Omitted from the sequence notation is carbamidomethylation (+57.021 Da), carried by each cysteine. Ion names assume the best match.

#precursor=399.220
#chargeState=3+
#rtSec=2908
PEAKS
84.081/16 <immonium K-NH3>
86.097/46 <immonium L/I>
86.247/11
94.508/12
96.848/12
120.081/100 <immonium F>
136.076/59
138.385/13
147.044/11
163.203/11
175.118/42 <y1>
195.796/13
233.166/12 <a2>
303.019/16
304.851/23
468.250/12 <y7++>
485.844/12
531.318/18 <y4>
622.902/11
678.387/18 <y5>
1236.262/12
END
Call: FLEQFKLDR (99%)
Bond coverage: 4 of 8
Protein match: T-complex protein 1 subunit zeta (ASPBRDRAFT_177973, A0A1L9UK54)
Residues: 133-141
Precursor neutral mass: 1194.638 Da
Residues whose order the peaks leave open: F1-L2, E3-Q4, K6-D8

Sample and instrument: Origin (species): Aspergillus brasiliensis CBS 101740. Experimental condition: strain: CBS 101740; material: conidia; treatment: pulsed light; dose: 1.24 J/cm2. Proteins were cut into peptides with trypsin. Source instrument: Q Exactive HF.